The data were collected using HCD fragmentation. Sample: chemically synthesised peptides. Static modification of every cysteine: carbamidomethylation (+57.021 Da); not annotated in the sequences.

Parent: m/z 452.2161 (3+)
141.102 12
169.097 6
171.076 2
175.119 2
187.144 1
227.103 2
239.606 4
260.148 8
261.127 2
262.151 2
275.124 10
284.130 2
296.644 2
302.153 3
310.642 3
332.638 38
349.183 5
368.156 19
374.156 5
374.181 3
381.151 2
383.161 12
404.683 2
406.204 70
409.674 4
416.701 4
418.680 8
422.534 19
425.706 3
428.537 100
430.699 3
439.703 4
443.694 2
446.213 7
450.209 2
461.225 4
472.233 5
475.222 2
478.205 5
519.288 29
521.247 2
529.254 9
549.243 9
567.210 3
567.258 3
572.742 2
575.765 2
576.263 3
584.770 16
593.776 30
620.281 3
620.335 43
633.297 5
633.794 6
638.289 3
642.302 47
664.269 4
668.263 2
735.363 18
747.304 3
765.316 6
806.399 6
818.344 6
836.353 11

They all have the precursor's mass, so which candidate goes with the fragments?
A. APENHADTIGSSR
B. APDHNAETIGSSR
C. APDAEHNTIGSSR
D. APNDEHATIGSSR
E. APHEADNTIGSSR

A. Matching the b and y ions to the spectrum gives 22 for A, 15 for B, 15 for C, 16 for D and 14 for E.

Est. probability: 99%
Labelled peaks:
* 141.10 = a2
* 169.10 = b2
* 175.12 = y1
* 227.10 = internal-PE
* 260.15 = y5++
* 262.15 = y2
* 275.12 = b5++
* 310.64 = b6++
* 349.18 = y3
* 368.16 = b7++
* 381.15 = internal-ENH
* 406.20 = y4
* 409.67 = b8-H2O++
* 418.68 = b8++
* 428.54 = y12+++
* 446.21 = p-H2O+++
* 472.23 = y9++
* 475.22 = b9++
* 478.21 = internal-PENH
* 519.29 = y5
* 521.25 = a5
* 529.25 = y10++
* 549.24 = b5
* 584.77 = y11-H2O++
* 593.78 = y11++
* 620.28 = b6
* 620.34 = y6
* 633.30 = y12-H2O++
* 633.79 = y12-NH3++
* 642.30 = y12++
* 664.27 = internal-PENHAD
* 735.36 = y7
* 806.40 = y8
* 818.34 = b8-H2O
* 836.35 = b8